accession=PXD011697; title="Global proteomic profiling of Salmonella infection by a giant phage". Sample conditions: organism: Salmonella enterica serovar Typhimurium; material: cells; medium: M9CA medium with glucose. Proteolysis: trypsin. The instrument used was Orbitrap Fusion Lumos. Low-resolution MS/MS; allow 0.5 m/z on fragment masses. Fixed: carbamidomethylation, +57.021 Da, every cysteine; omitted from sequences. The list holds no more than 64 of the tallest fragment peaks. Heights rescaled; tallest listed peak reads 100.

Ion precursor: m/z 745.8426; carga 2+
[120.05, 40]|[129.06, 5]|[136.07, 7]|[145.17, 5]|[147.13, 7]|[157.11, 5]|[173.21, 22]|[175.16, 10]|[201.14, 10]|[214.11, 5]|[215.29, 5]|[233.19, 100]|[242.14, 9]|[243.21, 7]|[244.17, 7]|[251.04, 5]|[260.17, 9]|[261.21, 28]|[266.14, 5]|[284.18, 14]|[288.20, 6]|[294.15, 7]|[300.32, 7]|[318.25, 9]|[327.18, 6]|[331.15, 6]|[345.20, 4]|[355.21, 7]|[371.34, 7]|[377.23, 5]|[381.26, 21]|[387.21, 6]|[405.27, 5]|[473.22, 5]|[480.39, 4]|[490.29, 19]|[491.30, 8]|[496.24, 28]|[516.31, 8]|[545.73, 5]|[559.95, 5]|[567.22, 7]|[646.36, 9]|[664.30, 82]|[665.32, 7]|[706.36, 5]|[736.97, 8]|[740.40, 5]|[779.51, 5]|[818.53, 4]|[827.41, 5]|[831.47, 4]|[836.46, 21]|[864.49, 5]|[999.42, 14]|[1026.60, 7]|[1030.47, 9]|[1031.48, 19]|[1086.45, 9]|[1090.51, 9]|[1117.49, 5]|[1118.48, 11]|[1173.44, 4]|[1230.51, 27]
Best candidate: FIGSSYGDPAN[Deamidated]SFK - 99%
Modifications: deamidation on N11
Formula: C68H95N15O23
Mass error: -1.3 ppm
Explained intensity: 56%
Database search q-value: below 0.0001
Order not shown by the fragments: F1-I2, G7-D8
Peak assignments:
- y1 +K, 147.13
- y2 +F, 294.15
- y3 +S, 381.26
- y4 +N[Deamidated], 496.24
- y5 +A, 567.22
- y6 +P, 664.30
- y8 +GD, 836.46
- y9 +Y, 999.42
- y10 +S, 1086.45
- y11 +S, 1173.44
- y12 +G, 1230.51
- b2 +FI, 261.21
- b3 +G, 318.25
- b4 +S, 405.27
- b8, 827.41
- y1-H2O, 129.06
- y6-H2O, 646.36
- b3-H2O, 300.32
- b4-H2O, 387.21
- a2, 233.19
- a4, 377.23
- parent-H2O++, 736.97
- imm. Y, 136.07
- y6 isotope, 665.32